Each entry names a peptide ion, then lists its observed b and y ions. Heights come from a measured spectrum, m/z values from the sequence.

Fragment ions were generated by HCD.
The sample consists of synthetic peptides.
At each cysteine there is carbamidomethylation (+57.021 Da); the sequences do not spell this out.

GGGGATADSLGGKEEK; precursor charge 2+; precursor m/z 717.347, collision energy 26
147.113 47 y1
229.093 26 b4
276.155 43 y2
300.130 75 b5
401.178 41 b6
405.198 20 y3
472.215 38 b7
567.786 50 y11^2
587.242 53 b8
590.314 31 y5
603.304 25 y12^2
631.815 26 y13^2
647.336 84 y6
660.326 70 y14^2
847.452 85 y8
962.479 99 y9
1033.516 100 y10
1134.564 96 y11
1158.539 39 b14
1287.581 39 b15

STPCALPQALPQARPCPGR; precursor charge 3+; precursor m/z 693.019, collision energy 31
175.119 3 y1
189.087 3 b2
232.140 1 y2
517.208 1 b5
519.767 2 y9^2
576.309 2 y10^2
586.277 1 y5
611.827 2 y11^2
675.857 3 y12^2
724.383 100 y13^2
742.378 1 y6
780.925 14 y14^2
816.444 19 y15^2
896.459 11 y16^2
944.985 13 y17^2
1038.526 1 y9

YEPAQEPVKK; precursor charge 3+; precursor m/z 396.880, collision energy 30
147.113 69 y1
275.208 52 y2
293.113 36 b2
400.237 18 y7^2
448.764 100 y8^2
471.329 54 y4
600.372 19 y5
728.430 26 y6
799.467 51 y7

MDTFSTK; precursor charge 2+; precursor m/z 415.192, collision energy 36
147.113 54 y1
241.634 1 y4^2
247.075 26 b2
248.160 71 y2
335.193 100 y3
348.122 4 b3
482.261 30 y4
583.309 30 y5
698.336 31 y6

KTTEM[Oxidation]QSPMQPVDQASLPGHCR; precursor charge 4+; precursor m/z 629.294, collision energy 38
175.119 13 y1
313.645 21 y5^2
335.150 6 y2
411.687 10 b7^2
460.240 3 b4
513.251 4 y9^2
529.230 13 y4
570.764 5 y10^2
607.276 4 b5
620.299 7 y11^2
626.283 100 y5
668.825 15 y12^2
735.334 10 b6
739.367 13 y6
822.366 23 b7
826.399 28 y7
897.436 17 y8
1025.495 10 y9
1050.459 9 b9
1140.521 24 y10
1178.518 7 b10
1336.643 8 y12

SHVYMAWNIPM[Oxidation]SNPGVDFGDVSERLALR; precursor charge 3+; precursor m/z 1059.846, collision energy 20
225.098 16 b2
288.203 3 y2
324.167 24 b3
472.288 4 y8^2
487.230 7 b4
618.270 7 b5
631.846 6 y11^2
689.308 14 b6
815.931 8 y15^2
875.387 8 b7
989.430 12 b8
1038.513 100 y19^2
1095.055 8 y20^2
1102.514 30 b9
1152.076 20 y21^2
1199.567 4 b10
1245.116 20 y22^2
1280.634 17 y23^2
1346.155 7 y24^2
1427.686 17 y25^2
1477.220 9 y26^2

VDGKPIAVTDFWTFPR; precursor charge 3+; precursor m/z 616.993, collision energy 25
175.119 4 y1
210.124 1 y3^2
215.103 10 b2
260.648 1 y4^2
272.172 23 y2
341.200 4 b7^2
353.687 20 y5^2
390.734 14 b8^2
400.219 3 b4
419.240 45 y3
427.221 14 y6^2
441.258 13 b9^2
484.735 3 y7^2
497.272 1 b5
498.772 37 b10^2
520.288 100 y4
535.259 11 y8^2
572.306 12 b11^2
584.793 3 y9^2
610.356 5 b6
665.346 11 b12^2
681.393 29 b7
706.367 64 y5
715.869 6 b13^2
725.380 2 y12^2
780.461 25 b8
789.427 1 y13^2
817.938 5 y14^2
853.436 16 y6
875.452 6 y15^2
881.509 6 b9
968.462 14 y7
996.536 22 b10
1069.510 12 y8
1143.604 14 b11
1168.579 1 y9
1329.684 1 b12
1449.753 1 y12

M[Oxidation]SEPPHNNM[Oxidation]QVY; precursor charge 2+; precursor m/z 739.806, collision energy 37
182.081 26 y1
235.075 100 b2
281.150 9 y2
364.117 65 b3
462.187 14 b8^2
535.705 10 b9^2
809.325 7 b7
921.388 7 y7
923.368 15 b8
1070.403 10 b9
1115.494 13 y9
1198.462 6 b10

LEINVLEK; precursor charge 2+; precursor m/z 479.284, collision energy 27
147.113 6 y1
243.134 90 b2
276.155 9 y2
301.679 1 y5^2
356.218 3 b3
358.221 4 y6^2
389.239 14 y3
422.742 1 y7^2
488.308 7 y4
569.329 5 b5
602.351 26 y5
682.413 1 b6
715.435 100 y6
811.456 1 b7
844.477 33 y7

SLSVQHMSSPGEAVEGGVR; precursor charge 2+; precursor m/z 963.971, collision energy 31
175.119 14 y1
201.123 18 b2
274.187 3 y2
288.155 24 b3
331.209 2 y3
387.224 7 b4
388.230 31 y4
515.282 7 b5
517.273 10 y5
616.341 5 y6
652.341 31 b6
687.378 15 y7
706.833 41 y14^2
770.862 5 y15^2
783.382 25 b7
816.421 3 y8
820.396 5 y16^2
863.912 13 y17^2
870.414 12 b8
873.442 6 y9
920.455 2 y18^2
957.446 11 b9
970.495 80 y10
1057.527 37 y11
1144.559 100 y12
1240.563 4 b12
1275.600 74 y13
1311.600 3 b13
1410.668 3 b14
1412.659 51 y14
1539.711 2 b15
1540.717 12 y15
1726.818 2 y17

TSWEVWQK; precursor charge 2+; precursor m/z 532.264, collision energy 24
147.113 12 y1
189.087 46 b2
275.171 7 y2
375.166 4 b3
438.224 54 y6^2
461.251 25 y3
481.740 9 y7^2
504.209 8 b4
560.319 30 y4
603.277 5 b5
689.362 51 y5
789.357 2 b6
875.441 100 y6
917.415 2 b7
962.473 15 y7

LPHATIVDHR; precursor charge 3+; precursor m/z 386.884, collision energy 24
156.593 11 y2^2
175.119 15 y1
211.144 10 b2
214.106 5 y3^2
260.648 2 b5^2
263.640 23 y4^2
312.178 100 y2
348.203 3 b3
370.706 2 y6^2
406.225 16 y7^2
419.240 3 b4
424.237 7 b8^2
427.205 58 y3
474.754 45 y8^2
520.288 30 b5
523.281 44 y9^2
526.273 35 y4
633.372 19 b6
639.357 8 y5
740.405 15 y6
811.442 16 y7

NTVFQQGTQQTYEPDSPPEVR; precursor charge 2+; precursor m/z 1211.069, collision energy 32
175.119 12 y1
216.098 20 b2
274.187 16 y2
315.166 26 b3
403.230 2 y3
462.235 9 b4
500.283 11 y4
590.293 4 b5
597.336 64 y5
645.304 1 y11^2
684.367 76 y6
718.352 6 b6
775.373 3 b7
799.394 4 y7
876.421 2 b8
896.447 100 y8
916.427 1 y16^2
980.456 1 y17^2
1004.480 2 b9
1025.490 23 y9
1132.538 2 b10
1188.553 15 y10
1233.586 1 b11
1289.601 18 y11
1417.659 9 y12
1525.692 1 b13
1545.718 5 y13
1646.766 4 y14
1703.787 14 y15
1831.846 4 y16
1959.904 2 y17